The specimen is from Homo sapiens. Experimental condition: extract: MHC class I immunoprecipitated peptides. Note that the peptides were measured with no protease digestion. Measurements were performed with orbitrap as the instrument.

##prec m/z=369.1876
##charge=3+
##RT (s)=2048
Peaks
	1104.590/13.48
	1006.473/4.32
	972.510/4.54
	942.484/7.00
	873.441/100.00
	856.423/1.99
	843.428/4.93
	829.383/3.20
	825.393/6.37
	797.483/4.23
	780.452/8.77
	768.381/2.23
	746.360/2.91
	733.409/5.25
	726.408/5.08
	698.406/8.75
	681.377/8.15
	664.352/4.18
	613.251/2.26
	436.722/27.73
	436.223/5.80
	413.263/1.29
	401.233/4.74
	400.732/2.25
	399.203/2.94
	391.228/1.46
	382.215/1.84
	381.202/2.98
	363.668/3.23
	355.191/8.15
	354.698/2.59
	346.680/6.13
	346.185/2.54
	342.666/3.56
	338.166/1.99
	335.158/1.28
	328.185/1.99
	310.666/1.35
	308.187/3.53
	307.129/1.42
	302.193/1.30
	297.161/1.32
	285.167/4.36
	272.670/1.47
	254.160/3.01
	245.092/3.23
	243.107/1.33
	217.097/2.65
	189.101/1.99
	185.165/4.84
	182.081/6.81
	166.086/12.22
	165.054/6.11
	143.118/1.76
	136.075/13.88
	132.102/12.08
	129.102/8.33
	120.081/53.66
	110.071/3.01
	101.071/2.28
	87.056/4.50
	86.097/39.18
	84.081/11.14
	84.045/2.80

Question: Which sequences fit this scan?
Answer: VIM[+15.9949]DRHGVY (95%)

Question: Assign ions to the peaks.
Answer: imm L/I (86.097), imm Y (136.075), y1 (182.081), b7 (825.393), a2 (185.165), y8 (1006.473), imm H (110.071), y6 (746.360), b6 (768.381), y3 (338.166)

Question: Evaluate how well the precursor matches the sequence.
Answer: Theoretical m/z = 369.1868, thus error = +2.1 ppm.

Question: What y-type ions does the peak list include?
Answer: y1, y3, y6 and y8.

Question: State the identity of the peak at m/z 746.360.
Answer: m/z 746.360 is due to y6, that is, the last 6 residues (DRHGVY), charge 1+.